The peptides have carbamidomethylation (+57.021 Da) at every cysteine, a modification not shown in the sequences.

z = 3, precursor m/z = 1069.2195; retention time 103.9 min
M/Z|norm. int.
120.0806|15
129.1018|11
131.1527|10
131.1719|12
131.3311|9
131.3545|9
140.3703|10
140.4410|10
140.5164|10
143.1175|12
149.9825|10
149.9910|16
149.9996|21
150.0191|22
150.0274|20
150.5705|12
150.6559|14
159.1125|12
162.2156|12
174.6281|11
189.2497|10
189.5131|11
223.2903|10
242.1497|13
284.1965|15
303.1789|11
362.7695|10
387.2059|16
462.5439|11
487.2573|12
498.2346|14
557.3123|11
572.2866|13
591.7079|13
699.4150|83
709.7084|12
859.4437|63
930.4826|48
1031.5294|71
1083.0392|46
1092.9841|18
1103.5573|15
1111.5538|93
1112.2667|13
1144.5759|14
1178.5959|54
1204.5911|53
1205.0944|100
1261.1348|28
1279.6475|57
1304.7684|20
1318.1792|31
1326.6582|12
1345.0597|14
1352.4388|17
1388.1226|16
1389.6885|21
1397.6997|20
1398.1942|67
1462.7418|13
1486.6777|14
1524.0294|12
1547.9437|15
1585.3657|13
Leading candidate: GILQCLLWGPREDLFQTFTACPSLVQR
Estimated confidence: 0.99
Mods: only the fixed ones
Monoisotopic mass: 3204.6212 Da
Intensity explained: 56%
Backbone bonds with an ion: 14 of 26
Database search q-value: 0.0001
Source protein: Inactive tyrosine-protein kinase PEAK1 (PEAK1, Q9H792)
Species: Homo sapiens
Observed mass: 3204.637 Da
Stretches of unproven order: G1-L3, P10-Q16, P22-V25, Q26-R27
Ions assigned:
* 120.0806 = imm F
* 143.1175 = a2
* 242.1497 = LQ internal
* 284.1965 = b3
* 303.1789 = y2
* 387.2059 = CLL internal
* 572.2866 = b5
* 699.4150 = y6
* 859.4437 = y7
* 930.4826 = y8
* 1031.5294 = y9
* 1083.0392 = y18^2+
* 1111.5538 = y19^2+
* 1178.5959 = y10
* 1204.5911 = y20^2+
* 1205.0944 = y20^2+ 13C
* 1261.1348 = y21^2+
* 1279.6475 = y11
* 1389.6885 = y12-H2O
* 1397.6997 = y23^2+

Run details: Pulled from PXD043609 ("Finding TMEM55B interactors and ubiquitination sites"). Organism of origin: Homo sapiens. Conditions of this sample: strain: U2OS; material: cells; genotype: overexpression of TMEM55B-GFP; extract: GFP immunoprecipitation, gel bands. The protease here was trypsin. Instrument: Orbitrap Fusion Lumos; fragmentation: HCD.